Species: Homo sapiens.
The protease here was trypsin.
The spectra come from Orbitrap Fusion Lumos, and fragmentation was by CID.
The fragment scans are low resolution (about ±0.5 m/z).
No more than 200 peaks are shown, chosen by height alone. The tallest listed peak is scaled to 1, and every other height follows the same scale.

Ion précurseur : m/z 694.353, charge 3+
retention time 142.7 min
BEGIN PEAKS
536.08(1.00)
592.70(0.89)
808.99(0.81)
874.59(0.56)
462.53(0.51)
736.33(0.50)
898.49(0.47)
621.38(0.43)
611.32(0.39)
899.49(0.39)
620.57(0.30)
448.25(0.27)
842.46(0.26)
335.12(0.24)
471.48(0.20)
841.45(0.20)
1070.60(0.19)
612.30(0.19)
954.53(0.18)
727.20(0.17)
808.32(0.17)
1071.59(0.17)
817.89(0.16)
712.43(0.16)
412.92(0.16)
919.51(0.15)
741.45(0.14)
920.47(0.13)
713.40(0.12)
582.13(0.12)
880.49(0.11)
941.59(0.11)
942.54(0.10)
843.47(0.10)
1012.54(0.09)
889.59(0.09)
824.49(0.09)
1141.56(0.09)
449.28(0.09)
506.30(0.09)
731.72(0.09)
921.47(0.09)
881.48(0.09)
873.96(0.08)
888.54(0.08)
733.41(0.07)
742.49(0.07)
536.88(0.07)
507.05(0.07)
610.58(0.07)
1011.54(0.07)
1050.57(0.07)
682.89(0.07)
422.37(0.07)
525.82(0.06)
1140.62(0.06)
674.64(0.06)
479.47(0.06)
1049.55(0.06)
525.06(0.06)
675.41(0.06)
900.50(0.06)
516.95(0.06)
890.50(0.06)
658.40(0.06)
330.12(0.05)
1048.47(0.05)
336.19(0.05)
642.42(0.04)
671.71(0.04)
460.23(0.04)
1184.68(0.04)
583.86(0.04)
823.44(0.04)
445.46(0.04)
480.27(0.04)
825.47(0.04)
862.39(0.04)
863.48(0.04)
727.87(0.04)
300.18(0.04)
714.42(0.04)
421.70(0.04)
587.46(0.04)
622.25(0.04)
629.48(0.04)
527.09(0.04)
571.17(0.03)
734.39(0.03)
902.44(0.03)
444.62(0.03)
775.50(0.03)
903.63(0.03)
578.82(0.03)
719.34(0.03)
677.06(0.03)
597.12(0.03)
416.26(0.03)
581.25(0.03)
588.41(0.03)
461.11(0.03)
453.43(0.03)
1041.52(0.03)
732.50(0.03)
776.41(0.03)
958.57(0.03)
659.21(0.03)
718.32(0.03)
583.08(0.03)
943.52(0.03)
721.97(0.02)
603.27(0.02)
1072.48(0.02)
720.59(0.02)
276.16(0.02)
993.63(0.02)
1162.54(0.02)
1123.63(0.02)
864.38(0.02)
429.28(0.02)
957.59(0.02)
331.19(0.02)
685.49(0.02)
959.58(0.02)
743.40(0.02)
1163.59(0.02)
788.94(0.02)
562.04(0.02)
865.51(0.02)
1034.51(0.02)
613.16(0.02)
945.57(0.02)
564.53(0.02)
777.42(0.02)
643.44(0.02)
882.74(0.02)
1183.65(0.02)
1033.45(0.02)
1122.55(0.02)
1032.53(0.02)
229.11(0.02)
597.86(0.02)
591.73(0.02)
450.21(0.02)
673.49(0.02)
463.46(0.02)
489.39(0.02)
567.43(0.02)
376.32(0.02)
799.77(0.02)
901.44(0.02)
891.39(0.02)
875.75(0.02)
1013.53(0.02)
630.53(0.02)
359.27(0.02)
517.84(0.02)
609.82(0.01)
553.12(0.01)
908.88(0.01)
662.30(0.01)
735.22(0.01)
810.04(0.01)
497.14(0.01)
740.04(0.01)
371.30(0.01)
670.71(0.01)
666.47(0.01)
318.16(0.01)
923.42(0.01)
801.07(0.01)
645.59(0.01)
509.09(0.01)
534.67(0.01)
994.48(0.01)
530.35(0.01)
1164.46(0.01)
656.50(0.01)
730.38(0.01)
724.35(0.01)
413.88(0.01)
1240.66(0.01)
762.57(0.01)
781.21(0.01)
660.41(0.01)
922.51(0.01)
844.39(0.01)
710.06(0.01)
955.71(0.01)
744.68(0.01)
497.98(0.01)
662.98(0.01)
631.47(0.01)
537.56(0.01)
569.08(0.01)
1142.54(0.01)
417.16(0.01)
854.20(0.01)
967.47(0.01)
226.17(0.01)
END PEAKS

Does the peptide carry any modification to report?
Yes, the peptide carries a TMT 6/10/11-plex tag on the N-terminus and carbamidomethylation on C15.

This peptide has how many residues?
16 residues in total.

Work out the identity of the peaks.
y2 +C[Carbamidomethyl]R = 335.12, y3 +L = 448.25, y4 +Y = 611.32, y5 +T = 712.43, y6 +E = 841.45, y7 +G = 898.49, y8 +I = 1011.54, y8++ = 506.30, y9 +E = 1140.62, y10++ +V = 620.57, b2 +[TMT6plex]-GE = 416.26, b4 +PE = 642.42, b5 +V = 741.45, b6 +T = 842.46, b7 +V = 941.59, b7++ = 471.48, b8 +E = 1070.60, b8++ = 536.08, b9++ +I = 592.70, b12++ +GET = 736.33, b13++ +Y = 817.89, b14++ +L = 873.96, y6-H2O = 823.44, y7-H2O = 880.49, b6-H2O or y14-H2O++ = 824.49, b2 13C = 417.16, y3 13C = 449.28, y4 13C = 612.30, b4 13C = 643.44, b5 13C = 742.49, b6 13C = 843.47

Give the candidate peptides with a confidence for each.
[TMT6plex]-GEPEVTVEIGETYLC[Carbamidomethyl]R
Chance of being right: 99%
Other contenders: none close

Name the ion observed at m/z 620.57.
m/z 620.57 = y10++; the last 10 residues (VEIGETYLCR), charge 2+.